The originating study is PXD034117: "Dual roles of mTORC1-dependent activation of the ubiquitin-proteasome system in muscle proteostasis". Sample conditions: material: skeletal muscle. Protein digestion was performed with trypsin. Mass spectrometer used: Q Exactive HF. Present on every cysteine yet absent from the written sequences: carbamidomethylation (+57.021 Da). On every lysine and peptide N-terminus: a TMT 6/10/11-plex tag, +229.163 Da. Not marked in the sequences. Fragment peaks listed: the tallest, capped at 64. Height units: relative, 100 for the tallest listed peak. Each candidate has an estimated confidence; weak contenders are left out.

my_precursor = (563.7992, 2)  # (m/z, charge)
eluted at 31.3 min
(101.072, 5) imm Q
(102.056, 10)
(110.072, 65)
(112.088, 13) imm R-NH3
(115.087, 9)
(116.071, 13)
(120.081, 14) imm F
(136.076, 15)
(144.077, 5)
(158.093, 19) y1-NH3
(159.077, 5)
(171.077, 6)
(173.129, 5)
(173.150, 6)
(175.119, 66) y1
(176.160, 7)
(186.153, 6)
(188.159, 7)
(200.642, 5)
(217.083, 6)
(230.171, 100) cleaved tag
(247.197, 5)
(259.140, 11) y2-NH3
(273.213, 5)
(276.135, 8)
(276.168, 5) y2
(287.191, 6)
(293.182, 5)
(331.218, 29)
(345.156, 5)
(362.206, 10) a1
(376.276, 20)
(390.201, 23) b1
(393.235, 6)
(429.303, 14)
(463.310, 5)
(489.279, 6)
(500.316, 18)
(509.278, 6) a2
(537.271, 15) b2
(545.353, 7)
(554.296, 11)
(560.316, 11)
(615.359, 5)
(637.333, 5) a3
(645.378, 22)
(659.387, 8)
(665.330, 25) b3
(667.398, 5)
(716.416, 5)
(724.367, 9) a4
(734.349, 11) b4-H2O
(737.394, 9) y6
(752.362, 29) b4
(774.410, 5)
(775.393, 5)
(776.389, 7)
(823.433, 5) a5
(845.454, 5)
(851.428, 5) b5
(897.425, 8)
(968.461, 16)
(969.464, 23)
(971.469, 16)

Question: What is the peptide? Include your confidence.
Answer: CFQSVTR
P(correct): 0.99
Alternative assignments: none close

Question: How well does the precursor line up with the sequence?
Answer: Calc. m/z 563.7975, error +3.1 ppm.